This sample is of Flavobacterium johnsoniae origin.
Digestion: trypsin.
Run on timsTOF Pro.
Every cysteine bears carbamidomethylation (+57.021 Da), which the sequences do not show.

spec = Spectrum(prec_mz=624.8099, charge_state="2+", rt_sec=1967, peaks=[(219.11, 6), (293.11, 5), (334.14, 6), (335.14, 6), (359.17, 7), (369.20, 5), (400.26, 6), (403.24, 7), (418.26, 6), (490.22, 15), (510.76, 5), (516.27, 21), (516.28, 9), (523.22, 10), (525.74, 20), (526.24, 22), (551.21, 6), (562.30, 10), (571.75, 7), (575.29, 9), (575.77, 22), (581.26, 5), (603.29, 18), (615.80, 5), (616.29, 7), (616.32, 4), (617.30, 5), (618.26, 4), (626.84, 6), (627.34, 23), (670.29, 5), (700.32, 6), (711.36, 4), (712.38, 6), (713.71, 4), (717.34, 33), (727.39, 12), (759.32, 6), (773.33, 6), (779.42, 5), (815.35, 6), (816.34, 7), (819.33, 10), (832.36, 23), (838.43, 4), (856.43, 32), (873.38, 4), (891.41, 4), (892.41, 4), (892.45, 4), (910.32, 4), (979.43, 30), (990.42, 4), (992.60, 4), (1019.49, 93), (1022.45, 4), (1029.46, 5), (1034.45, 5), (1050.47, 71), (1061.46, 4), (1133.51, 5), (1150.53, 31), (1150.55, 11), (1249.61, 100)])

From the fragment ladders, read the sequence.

Given a precursor m/z of 624.8099 and a charge of 2+, the neutral mass equals 1247.605 Da.

y-ion series, C-terminus onward, starting at 19.018 (water plus a proton):
y 369.20: +350.18 = an open gap
y 516.27: +147.07 = F
y 603.29: +87.02 = S
y 717.34: +114.05 = N
y 832.36: +115.02 = D
y 979.43: +147.07 = F
y 1050.47: +71.04 = A
Difference between MH+ and the last y ion: 198.14 = a mass that would fit V + V

Combined: [198.14]AFDNSF[350.18]. These steps give only the mass of each gap.

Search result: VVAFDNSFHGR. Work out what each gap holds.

198.14 = VV (calculated 198.137)
350.18 = HGR (calculated 350.181)
The whole peptide comes to 1247.605 Da, against 1247.605 measured.

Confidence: 99%
Fragment ions: 1050.47 (y9) | 717.34 (y6) | 979.43 (y8) | 832.36 (y7) | 526.24 (y9^2 isotope) | 516.27 (y4) | 525.74 (y9^2) | 603.29 (y5) | 490.22 (y8^2) | 359.17 (y6^2) | 700.32 (y6-NH3) | 815.35 (y7-NH3) | 334.14 (internal-AFD) | 615.80 (prec-H2O^2) | 369.20 (y3)
Likely interfering peptide: VMYEFYNRK, charge 2, m/z 625.31; its peaks: 523.22 (b4) | 670.29 (b5) | 727.39 (y5) | 856.43 (y6) | 1019.49 (y7) | 1150.53 (y8)